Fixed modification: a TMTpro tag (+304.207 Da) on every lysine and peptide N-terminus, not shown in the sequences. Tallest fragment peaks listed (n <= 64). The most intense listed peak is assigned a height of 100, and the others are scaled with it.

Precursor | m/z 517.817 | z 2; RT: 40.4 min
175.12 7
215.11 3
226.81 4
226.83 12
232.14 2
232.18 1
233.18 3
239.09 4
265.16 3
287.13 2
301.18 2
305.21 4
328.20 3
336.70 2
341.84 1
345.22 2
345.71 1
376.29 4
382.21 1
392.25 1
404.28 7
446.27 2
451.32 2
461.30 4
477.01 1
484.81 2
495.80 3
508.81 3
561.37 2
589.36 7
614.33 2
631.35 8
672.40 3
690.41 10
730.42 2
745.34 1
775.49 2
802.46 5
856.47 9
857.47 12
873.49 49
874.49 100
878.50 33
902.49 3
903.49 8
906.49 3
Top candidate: VGQTLGR - confident
Mods: only the fixed ones
Molecular formula: C38[13C]7H80N12[15N]2O13
Intensity explained: 21%
Cleavages seen: 6 of 6
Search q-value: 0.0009
Measured neutral mass: 1033.619 Da
Residues whose order the peaks leave open: none
Labelled peaks: y1 = 175.12; y2 = 232.14; y3 = 345.22; y4 = 446.27; y6 = 631.35; b1 = 404.28; b2 = 461.30; b3 = 589.36; b4 = 690.41; y2-NH3 = 215.11; y3-NH3 = 328.20; y6-NH3 = 614.33; b4-H2O = 672.40; a1 = 376.29; a3 = 561.37; parent-H2O^2 = 508.81; whole tag = 305.21

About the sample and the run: The digest was prepared with trypsin. Measured on Orbitrap Fusion Lumos.